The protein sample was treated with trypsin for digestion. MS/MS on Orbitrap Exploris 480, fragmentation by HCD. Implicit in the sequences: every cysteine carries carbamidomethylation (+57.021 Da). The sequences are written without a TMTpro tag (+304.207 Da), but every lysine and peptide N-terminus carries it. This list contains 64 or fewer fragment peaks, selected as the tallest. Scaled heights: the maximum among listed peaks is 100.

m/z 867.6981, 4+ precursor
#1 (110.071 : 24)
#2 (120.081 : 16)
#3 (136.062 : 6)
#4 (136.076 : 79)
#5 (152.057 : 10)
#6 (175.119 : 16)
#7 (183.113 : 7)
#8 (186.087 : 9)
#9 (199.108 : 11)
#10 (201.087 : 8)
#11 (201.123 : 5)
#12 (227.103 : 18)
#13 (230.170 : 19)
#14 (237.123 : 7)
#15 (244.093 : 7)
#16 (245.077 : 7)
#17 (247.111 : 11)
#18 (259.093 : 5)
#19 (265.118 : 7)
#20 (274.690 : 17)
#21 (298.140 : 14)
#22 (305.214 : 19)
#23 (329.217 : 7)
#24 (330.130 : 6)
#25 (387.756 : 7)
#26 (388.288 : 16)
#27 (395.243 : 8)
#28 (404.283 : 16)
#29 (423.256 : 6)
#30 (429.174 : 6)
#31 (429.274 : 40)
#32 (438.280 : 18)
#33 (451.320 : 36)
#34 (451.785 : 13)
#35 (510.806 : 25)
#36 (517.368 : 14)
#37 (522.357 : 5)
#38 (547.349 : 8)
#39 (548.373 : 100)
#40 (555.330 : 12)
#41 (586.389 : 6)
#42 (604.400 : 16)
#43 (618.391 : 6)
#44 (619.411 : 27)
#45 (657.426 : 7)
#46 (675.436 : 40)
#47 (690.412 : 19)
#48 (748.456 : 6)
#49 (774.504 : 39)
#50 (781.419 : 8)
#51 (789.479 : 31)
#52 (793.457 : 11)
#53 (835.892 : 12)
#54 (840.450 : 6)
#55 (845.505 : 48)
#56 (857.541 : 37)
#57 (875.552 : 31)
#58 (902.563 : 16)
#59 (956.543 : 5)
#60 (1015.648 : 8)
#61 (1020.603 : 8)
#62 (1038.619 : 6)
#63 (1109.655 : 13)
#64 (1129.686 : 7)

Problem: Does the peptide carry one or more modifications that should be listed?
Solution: The answer is no.

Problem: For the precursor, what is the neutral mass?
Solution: From (m/z − 1.00728) × 4 we get 3466.763 Da.

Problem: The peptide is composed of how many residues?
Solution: Length: 27 residues.

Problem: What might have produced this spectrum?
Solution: VLSAVTYAVDDEEAAEVNANEQPEAPK
Confidence: 99%

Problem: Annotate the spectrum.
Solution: 136.076 Imm-Y, 183.113 int(LS-18), 186.087 int(NA), 199.108 int(PE-28), 201.087 int(EA), 201.123 int(LS), 227.103 int(PE), 237.123 int(TY-28), 244.093 int(NE), 245.077 int(DE), 259.093 int(EE), 265.118 int(TY), 274.690 y2^2, 298.140 int(PEA), 305.214 whole tag, 330.130 int(VDD), 404.283 b1, 423.256 y5^2, 429.174 int(NANE), 451.320 y1, 517.368 b2, 548.373 y2, 586.389 b3-18, 604.400 b3, 619.411 y3, 657.426 b4-18, 675.436 b4, 748.456 y4, 774.504 b5, 845.505 y5, 857.541 b6-18, 875.552 b6, 956.543 y6-17, 1020.603 b7-18, 1038.619 b7, 1109.655 b8